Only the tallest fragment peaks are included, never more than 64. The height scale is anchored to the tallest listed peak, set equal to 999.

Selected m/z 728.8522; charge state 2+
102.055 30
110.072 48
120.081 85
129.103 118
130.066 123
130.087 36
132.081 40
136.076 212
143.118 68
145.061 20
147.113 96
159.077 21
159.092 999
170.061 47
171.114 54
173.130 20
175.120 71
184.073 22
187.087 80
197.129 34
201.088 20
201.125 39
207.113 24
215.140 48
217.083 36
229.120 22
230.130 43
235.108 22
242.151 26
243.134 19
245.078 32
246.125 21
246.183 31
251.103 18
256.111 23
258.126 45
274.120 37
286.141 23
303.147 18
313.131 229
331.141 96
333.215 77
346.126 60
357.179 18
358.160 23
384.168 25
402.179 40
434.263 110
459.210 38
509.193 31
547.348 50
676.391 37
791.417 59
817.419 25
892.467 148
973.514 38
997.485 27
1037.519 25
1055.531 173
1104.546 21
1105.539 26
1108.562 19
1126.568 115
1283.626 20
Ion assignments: 147.113 -> y1, 246.183 -> y2, 333.215 -> y3, 434.263 -> y4, 547.348 -> y5, 676.391 -> y6, 791.417 -> y7, 892.467 -> y8, 1055.531 -> y9, 1126.568 -> y10, 145.061 -> b2, 331.141 -> b3, 402.179 -> b4, 129.103 -> y1-H2O, 130.087 -> y1-NH3, 1037.519 -> y9-H2O, 1108.562 -> y10-H2O, 313.131 -> b3-H2O, 384.168 -> b4-H2O, 303.147 -> a3, 197.129 -> int. LT-H2O, 207.113 -> int. AY-CO, 215.140 -> int. LT, 217.083 -> int. TD, 230.130 -> int. WA-CO, 235.108 -> int. AY, 243.134 -> int. EL, 245.078 -> int. DE, 246.125 -> int. SW-CO, 256.111 -> int. SW-H2O, 258.126 -> int. WA, 274.120 -> int. SW, 346.126 -> int. TDE, 358.160 -> int. DEL, 459.210 -> int. TDEL, 509.193 -> int. YTDE, 102.055 -> imm. E, 136.076 -> imm. Y, 159.092 -> imm. W
Possible identities:
1) GSWAYTDELTSVK | high, 99%
Precursor mass error: +1.1 ppm; Matched intensity: 77%; Backbone bonds with an ion: 11 of 12; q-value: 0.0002; Measured neutral mass: 1455.690 Da

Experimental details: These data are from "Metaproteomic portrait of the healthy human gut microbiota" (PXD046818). Fecal samples from existing datasets; LC-MS/MS data-dependent label-free acquisition on Orbitrap instruments, no subcellular or offline peptide fractionation; preparation per original studies. Cleaved with trypsin. Fragment spectra were generated by HCD and measured on orbitrap.